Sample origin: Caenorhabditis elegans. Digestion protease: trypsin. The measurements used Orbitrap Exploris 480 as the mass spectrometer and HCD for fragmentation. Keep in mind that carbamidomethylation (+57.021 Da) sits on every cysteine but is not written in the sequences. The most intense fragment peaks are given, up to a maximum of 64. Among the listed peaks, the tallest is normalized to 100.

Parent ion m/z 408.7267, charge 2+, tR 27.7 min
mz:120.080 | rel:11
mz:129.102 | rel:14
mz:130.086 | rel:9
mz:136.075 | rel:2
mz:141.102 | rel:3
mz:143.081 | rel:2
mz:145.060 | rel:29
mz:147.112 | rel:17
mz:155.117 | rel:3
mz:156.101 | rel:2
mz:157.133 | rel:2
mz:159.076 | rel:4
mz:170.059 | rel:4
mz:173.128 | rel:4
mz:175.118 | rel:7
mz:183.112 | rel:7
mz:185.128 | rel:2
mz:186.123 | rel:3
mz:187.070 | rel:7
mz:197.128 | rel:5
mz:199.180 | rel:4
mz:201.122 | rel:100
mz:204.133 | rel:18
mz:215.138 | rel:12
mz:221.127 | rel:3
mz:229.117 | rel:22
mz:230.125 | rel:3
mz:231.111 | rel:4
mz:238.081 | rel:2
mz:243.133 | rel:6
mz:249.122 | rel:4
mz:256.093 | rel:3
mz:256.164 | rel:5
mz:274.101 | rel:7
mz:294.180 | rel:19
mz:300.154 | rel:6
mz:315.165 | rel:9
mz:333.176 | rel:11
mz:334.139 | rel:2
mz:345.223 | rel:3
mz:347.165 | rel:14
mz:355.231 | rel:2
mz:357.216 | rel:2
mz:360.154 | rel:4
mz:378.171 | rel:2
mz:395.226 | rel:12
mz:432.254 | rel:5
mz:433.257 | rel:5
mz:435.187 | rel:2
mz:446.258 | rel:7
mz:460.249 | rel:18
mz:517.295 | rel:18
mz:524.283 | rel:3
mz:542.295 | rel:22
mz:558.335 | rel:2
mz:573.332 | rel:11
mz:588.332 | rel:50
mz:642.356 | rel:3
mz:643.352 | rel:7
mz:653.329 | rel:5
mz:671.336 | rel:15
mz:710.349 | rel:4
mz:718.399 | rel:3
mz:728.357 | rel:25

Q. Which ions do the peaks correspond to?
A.
  147.112 y1 +K
  204.133 y2 +G
  333.176 y3 +E
  446.258 y4 +L
  517.295 y5 +A
  588.332 y6 +A
  229.117 b2 +DL
  300.154 b3 +A
  129.102 y1-H2O
  130.086 y1-NH3
  186.123 y2-H2O
  315.165 y3-H2O
  201.122 a2
  143.081 internal AA
  157.133 internal LA-CO
  159.076 internal EG-CO
  185.128 internal LA
  187.070 internal EG
  215.138 internal LE-CO
  243.133 internal LE
  256.164 internal LAA

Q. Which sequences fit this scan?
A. DLAALEGK (99%)

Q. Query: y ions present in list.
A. y1, y2, y3, y4, y5 and y6.

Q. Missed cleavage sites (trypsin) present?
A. No missed cleavages.

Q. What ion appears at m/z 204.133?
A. mz=204.133; ion=y2; description=the last 2 residues (GK), charge 1+